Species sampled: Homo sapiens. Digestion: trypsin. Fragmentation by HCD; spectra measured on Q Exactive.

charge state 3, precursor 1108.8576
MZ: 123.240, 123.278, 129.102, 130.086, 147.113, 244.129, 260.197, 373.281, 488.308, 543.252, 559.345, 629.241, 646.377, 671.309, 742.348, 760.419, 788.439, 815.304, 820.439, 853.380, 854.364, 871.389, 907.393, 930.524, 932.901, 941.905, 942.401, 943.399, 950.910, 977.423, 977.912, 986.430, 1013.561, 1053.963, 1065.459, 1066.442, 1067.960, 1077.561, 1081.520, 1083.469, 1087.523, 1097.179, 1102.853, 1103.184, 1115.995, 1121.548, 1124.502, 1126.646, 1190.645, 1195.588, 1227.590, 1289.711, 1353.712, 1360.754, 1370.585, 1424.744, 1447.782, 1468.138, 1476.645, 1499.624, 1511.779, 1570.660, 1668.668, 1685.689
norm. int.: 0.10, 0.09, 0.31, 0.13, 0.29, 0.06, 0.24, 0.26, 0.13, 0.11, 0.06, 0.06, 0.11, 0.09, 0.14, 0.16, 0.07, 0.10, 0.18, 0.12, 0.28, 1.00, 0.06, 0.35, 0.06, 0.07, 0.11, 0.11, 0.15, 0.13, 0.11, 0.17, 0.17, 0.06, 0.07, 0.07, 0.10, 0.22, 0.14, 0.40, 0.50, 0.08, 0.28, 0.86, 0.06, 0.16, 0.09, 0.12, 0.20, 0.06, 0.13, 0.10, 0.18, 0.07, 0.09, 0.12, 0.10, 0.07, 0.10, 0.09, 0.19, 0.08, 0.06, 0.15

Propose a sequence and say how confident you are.
QREEQAEPDGTEEADKSAYLM(ox)GLNSADLLK
Reliability: 99%

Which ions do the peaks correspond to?
y1-18 at 129.102, y1-17 at 130.086, y1 at 147.113, internal DK at 244.129, y2 at 260.197, y3 at 373.281, y4 at 488.308, b4 at 543.252, y5 at 559.345, internal PDGTEE at 629.241, y6 at 646.377, b5 at 671.309, b6 at 742.348, y7 at 760.419, y15-64^2 at 788.439, y15^2 at 820.439, b7-18 at 853.380, b7-17 at 854.364, b7 at 871.389, b16^2 at 907.393, y9 at 930.524, b17-18^2 at 941.905, b17-17^2 at 942.401, b17^2 at 950.910, b18-18^2 at 977.423, b18-17^2 at 977.912, b18^2 at 986.430, y10-64 at 1013.561, b9-18 at 1065.459, b9-17 at 1066.442, b19^2 at 1067.960, y10 at 1077.561, b9 at 1083.469, parent-64^3 at 1087.523, parent-18^3 at 1102.853, parent-17^3 at 1103.184, b20-17^2 at 1115.995, y21^2 at 1121.548, b20^2 at 1124.502, y11-64 at 1126.646, y11 at 1190.645, y23-64^2 at 1195.588, y23^2 at 1227.590, y12-64 at 1289.711, y12 at 1353.712, y13-64 at 1360.754, b12 at 1370.585, y13 at 1424.744, y14-64 at 1447.782, b27-17^2 at 1468.138, b27^2 at 1476.645, b13 at 1499.624, y14 at 1511.779, b14 at 1570.660, b15-17 at 1668.668, b15 at 1685.689

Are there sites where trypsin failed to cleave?
2, after R2 and K16.

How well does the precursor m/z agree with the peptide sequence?
A theoretical m/z of 1108.8561 puts the error at +1.4 ppm.